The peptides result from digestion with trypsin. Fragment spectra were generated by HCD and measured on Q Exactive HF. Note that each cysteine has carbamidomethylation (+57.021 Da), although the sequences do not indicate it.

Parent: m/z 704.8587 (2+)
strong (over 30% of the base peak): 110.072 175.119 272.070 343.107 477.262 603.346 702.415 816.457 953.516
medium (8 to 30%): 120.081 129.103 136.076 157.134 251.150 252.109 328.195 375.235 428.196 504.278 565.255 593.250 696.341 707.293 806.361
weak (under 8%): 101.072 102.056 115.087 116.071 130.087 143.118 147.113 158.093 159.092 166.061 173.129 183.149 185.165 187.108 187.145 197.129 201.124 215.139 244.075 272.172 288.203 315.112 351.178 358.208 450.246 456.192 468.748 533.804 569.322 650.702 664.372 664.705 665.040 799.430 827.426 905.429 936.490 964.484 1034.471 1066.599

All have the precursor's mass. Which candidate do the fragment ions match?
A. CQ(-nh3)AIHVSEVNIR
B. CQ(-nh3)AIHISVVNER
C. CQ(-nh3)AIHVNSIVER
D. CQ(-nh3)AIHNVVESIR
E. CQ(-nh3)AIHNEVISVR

D
Number of matched b and y ions: 12 for A, 11 for B, 13 for C, 20 for D and 13 for E.

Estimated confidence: strong, 90%
Annotated peaks: 102.056 [immonium E], 110.072 [immonium H], 158.093 [y1-NH3+], 173.129 [int(SI-CO)], 175.119 [y1+], 201.124 [int(SI)], 244.075 [a2+], 251.150 [int(IH)], 252.109 [int(HN)], 272.070 [b2+], 288.203 [y2+], 315.112 [a3+], 343.107 [b3+], 351.178 [int(HNV)], 358.208 [y3-NH3+], 375.235 [y3+], 428.196 [a4+], 450.246 [int(HNVV)], 456.192 [b4+], 468.748 [y8-NH3++], 477.262 [y8++], 504.278 [y4+], 533.804 [y9++], 565.255 [a5+], 569.322 [y10++], 593.250 [b5+], 603.346 [y5+], 696.341 [prec-NH3++], 702.415 [y6+], 707.293 [b6+], 799.430 [y7-NH3+], 806.361 [b7+], 816.457 [y7+], 905.429 [b8+], 936.490 [y8-NH3+], 953.516 [y8+], 1034.471 [b9+], 1066.599 [y9+]